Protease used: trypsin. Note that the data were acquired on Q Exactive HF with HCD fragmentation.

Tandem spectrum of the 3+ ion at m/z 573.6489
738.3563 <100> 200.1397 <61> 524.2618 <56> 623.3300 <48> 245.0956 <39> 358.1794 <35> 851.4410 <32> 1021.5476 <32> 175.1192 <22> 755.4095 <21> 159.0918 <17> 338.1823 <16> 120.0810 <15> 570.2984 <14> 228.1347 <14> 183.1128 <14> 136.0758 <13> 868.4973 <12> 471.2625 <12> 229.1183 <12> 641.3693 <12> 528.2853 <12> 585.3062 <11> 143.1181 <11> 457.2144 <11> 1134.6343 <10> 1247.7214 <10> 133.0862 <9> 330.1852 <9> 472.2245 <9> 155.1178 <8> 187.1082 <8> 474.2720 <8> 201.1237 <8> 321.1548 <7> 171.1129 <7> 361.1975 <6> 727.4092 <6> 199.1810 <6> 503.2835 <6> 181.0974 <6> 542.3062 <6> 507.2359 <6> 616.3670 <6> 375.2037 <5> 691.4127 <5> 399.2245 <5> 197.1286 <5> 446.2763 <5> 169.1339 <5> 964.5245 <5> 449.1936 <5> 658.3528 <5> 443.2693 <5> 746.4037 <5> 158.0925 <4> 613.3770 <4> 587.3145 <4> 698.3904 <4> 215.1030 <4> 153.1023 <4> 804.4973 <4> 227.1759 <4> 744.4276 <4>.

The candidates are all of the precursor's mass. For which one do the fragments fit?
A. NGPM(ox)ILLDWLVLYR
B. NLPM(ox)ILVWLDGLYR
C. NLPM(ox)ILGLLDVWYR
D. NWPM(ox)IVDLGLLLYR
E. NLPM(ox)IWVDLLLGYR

C: NLPM(ox)ILGLLDVWYR.

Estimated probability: 99%
Fragment annotation:
136.0758: imm Y
143.1181: LG-CO internal
158.0925: y(1)-NH3
159.0918: imm W
171.1129: LG internal
175.1192: y(1)
187.1082: DV-CO internal
199.1810: IL-CO internal
200.1397: a(2)
201.1237: LD-CO internal
215.1030: DV internal
227.1759: IL internal
228.1347: b(2)
229.1183: LD internal
245.0956: PM(ox) internal
321.1548: y(2)-NH3
338.1823: y(2)
358.1794: LPM(ox) internal
399.2245: GLLD internal
471.2625: LPM(ox)I internal
472.2245: b(4)
507.2359: y(3)-NH3
524.2618: y(3)
528.2853: PM(ox)ILG internal
585.3062: b(5)
623.3300: y(4)
641.3693: PM(ox)ILGL internal
691.4127: b(7)-CH4SO
698.3904: b(6)
738.3563: y(5)
746.4037: y(12)++
755.4095: b(7)
804.4973: b(8)-CH4SO
851.4410: y(6)
868.4973: b(8)
964.5245: y(7)
1021.5476: y(8)
1134.6343: y(9)
1247.7214: y(10)